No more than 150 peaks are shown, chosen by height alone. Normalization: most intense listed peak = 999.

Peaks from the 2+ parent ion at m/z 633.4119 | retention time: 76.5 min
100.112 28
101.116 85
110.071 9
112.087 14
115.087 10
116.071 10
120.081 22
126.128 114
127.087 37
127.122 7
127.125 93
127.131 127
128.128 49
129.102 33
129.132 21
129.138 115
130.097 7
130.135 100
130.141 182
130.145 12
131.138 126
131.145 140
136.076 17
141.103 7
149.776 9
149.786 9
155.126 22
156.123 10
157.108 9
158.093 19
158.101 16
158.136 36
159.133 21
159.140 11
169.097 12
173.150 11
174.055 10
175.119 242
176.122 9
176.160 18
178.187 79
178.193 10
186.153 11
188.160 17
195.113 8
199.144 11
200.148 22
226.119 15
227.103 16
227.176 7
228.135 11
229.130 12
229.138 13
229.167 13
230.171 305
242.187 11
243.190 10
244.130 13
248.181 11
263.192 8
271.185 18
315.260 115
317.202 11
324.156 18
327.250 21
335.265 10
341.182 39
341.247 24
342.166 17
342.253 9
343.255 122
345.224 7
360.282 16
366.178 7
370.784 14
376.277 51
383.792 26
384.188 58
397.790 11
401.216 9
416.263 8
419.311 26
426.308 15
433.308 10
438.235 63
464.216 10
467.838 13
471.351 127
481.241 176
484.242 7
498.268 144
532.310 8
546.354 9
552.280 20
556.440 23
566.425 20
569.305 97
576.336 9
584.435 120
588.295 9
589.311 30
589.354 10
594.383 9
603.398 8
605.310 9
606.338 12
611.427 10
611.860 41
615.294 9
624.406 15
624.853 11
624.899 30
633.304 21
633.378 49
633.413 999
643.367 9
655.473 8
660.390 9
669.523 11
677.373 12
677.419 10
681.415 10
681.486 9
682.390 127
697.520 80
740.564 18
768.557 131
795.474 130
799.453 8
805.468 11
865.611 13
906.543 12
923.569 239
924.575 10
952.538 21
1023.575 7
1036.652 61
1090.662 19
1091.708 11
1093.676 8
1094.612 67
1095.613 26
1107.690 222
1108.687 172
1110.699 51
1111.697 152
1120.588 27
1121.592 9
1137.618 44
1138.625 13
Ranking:
1) IK(+229.16)IIAPPER - near certain
Chemical formula: C56[13C]4H105N14[15N]O14; Calculated mass: 1264.8070 Da; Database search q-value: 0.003; Residues whose order the peaks leave open: I1-K2, P7-E8
Ions assigned:
633.41,p++
230.17,intact tag
175.12,y1
130.14,tag reporter
481.24,y4-NH3
498.27,y4
131.15,tag reporter
768.56,b5
795.47,y7
471.35,b2
127.13,tag reporter
682.39,y6
131.14,tag reporter
584.44,b3
129.14,tag reporter
126.13,tag reporter
130.14,tag reporter
569.31,y5
127.13,tag reporter
697.52,b4
384.19,y3-NH3
128.13,tag reporter
624.90,p-NH3++
556.44,a3
129.13,tag reporter
566.43,b3-H2O
552.28,y5-NH3
158.09,y1-NH3
324.16,internal PPE
740.56,a5
624.41,p-H2O++
112.09,imm(R-NH3)
865.61,b6
130.15,tag reporter
1091.71,b8
669.52,a4
433.31,b6++
546.35,b8++
176.12,y1 iso1
157.11,y1-H2O
401.22,y3
655.47,internal K(+229.16)IIA
127.12,tag reporter

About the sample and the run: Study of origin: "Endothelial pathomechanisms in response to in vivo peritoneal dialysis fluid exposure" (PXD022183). Taxon: Homo sapiens. The enzyme used for digestion was trypsin. Mass spectrometer: Q Exactive. Fragmentation method: HCD.